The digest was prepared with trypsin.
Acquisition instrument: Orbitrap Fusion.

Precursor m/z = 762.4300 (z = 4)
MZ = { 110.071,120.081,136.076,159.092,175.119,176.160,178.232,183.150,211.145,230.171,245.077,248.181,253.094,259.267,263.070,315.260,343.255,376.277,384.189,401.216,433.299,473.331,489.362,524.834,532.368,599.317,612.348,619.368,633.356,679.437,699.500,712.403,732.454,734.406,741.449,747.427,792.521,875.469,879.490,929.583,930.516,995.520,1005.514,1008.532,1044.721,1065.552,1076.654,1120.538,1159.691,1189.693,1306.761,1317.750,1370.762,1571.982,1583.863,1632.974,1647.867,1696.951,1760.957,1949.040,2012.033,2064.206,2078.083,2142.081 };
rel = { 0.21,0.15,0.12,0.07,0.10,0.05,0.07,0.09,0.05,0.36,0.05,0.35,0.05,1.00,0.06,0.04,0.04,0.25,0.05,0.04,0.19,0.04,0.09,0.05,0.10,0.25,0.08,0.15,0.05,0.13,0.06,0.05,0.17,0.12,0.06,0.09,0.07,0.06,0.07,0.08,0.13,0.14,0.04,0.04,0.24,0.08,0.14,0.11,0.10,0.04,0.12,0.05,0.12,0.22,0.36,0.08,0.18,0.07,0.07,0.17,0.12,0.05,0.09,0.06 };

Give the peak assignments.
y1 +K(tmt) 376.277 | y2 +G 433.299 | y3 +V 532.368 | y4 +F 679.437 | y5 +L 792.521 | b5 929.583 | b6 +F 1076.654 | b7 2+ +M(ox) 612.348 | b8 +F 1370.762 | b10 +YN 1647.867 | b11 +I 1760.957 | b14 +HDE 2142.081 | b7-CH4SO 1159.691 | b8-CH4SO 1306.761 | b10-CH4SO 1583.863 | b11-CH4SO 1696.951 | b13-CH4SO 1949.040 | b14-CH4SO 2078.083 | immonium H 110.071 | immonium F 120.081 | immonium Y 136.076 | tag ion 230.171

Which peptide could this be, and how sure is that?
(tmt)-DK(tmt)GGIFM(ox)FYNIHDELLFVGK(tmt)
Estimated probability: 90%

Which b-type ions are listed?
b5, b6, b7, b8, b10, b11 and b14.

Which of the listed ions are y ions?
y1, y2, y3, y4 and y5.

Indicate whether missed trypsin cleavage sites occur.
Cleavage did not occur after K2; the total is 1.